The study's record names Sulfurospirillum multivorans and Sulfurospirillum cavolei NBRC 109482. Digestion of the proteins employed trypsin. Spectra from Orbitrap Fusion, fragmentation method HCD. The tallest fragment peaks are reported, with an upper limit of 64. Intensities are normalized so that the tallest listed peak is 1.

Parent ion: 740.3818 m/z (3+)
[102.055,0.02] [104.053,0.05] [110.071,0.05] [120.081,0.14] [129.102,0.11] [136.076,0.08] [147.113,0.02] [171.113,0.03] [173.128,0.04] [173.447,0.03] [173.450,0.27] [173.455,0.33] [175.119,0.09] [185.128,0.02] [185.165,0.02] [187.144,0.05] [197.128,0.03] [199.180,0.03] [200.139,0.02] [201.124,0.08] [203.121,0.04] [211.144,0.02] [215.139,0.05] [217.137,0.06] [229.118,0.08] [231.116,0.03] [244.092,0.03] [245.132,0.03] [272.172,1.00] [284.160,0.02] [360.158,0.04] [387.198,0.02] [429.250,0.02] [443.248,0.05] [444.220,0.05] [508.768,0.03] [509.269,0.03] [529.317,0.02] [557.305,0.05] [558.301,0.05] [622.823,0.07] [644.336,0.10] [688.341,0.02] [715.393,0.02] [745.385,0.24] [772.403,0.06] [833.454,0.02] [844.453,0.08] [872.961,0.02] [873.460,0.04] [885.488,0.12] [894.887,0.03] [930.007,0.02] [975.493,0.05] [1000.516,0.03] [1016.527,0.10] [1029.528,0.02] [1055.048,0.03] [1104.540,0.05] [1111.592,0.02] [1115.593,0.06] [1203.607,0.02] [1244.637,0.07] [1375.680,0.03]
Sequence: MLGKVENLMVEMVTSLGDPR 0.99
Molecular formula: C94H163N25O30S3 | Bond coverage: 15 of 19 | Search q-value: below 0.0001 | Protein match: Short chain isoprenyl diphosphate synthase (SMUL_1907, A0AA86AP19) | Position in protein: 1-20 | Taxon: Sulfurospirillum multivorans | Observed mass: 2218.124 Da | Residues whose order the peaks leave open: M1-L2, G3-V5, E6-N7
Labelled peaks: {"immonium E": 102.06, "immonium M": 104.05, "internal LG": 171.11, "internal VT-CO": 173.13, "y(1)": 175.12, "internal VT": 201.12, "internal MV-CO": 203.12, "a(2)": 217.14, "internal VE": 229.12, "internal MV": 231.12, "internal EN": 244.09, "b(2)": 245.13, "y(2)": 272.17, "internal MVE": 360.16, "y(3)": 387.20, "b(8)(2+)": 443.25, "y(4)": 444.22, "b(9)(2+)": 508.77, "b(9)(2+) 13C": 509.27, "b(5)": 529.32, "y(5)": 557.31, "b(10)(2+)": 558.30, "b(11)(2+)": 622.82, "y(6)": 644.34, "b(12)(2+)": 688.34, "y(7)": 745.39, "b(7)": 772.40, "y(8)": 844.45, "b(8)": 885.49, "y(9)": 975.49, "b(9)": 1016.53, "y(10)": 1104.54, "b(10)": 1115.59, "y(11)": 1203.61, "b(11)": 1244.64, "b(12)": 1375.68}